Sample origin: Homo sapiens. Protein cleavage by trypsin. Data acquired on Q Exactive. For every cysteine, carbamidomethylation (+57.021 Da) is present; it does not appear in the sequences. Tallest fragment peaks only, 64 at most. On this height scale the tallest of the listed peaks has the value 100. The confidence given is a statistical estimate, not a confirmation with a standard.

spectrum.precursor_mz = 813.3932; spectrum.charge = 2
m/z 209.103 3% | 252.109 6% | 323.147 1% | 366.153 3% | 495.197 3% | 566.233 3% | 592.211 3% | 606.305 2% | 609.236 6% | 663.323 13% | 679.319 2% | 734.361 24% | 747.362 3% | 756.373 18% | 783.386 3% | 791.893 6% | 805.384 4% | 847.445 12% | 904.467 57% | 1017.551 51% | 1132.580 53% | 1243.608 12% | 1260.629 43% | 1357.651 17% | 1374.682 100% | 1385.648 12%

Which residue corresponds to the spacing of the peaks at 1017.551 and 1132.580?
A gap of 115.029 fits aspartate (D), residue mass 115.027.

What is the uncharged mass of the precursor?
1624.772 Da, obtained as 2 × (m/z − 1.00728).

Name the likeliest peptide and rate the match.
(carb)-AHNQDLGLAGSCLAR 90%

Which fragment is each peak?
y13 (1374.682) | y9 (904.467) | y11 (1132.580) | y10 (1017.551) | y12 (1260.629) | y7 (734.361) | y14^2+ (756.373) | y13-NH3 (1357.651) | y6 (663.323) | y8 (847.445) | y12-NH3 (1243.608) | b5 (609.236) | b2 (252.109) | b3 (366.153) | y14-H2O^2+ (747.362) | b5-NH3 (592.211) | internal HNQD (495.197) | y5 (606.305)